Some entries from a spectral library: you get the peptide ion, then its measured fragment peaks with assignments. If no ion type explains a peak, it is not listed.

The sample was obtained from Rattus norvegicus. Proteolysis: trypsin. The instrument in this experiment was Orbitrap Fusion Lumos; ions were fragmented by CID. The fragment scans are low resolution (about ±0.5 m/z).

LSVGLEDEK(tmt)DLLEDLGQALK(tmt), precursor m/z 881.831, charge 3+
376.32	37	y1
489.38	56	y2
490.37	10	y2 iso1
560.43	46	y3
561.48	8	y3 iso1
649.59	8	b10-H2O(2+)
688.48	27	y4
689.46	8	y4 iso1
705.98	14	b11-H2O(2+)
728.47	9	y5-NH3
745.52	59	y5
746.55	17	y5 iso1
762.59	10	b12-H2O(2+)
771.68	13	b12(2+)
827.16	7	b13-H2O(2+)
836.15	13	b13(2+)
858.56	11	y6
893.67	26	b14(2+)
941.24	23	b15-H2O(2+)
949.92	16	b15(2+)
965.72	9	y13(2+)
969.75	13	b16-H2O(2+)
973.61	12	y7
974.60	9	y7 iso1
1023.32	8	y14(2+)
1042.90	55	b17(2+)
1069.36	44	b18-H2O(2+)
1078.44	100	b18(2+)
1102.74	19	y8
1103.75	8	y8 iso1
1134.94	54	b19(2+)
1215.77	8	y9
Est. probability: 99%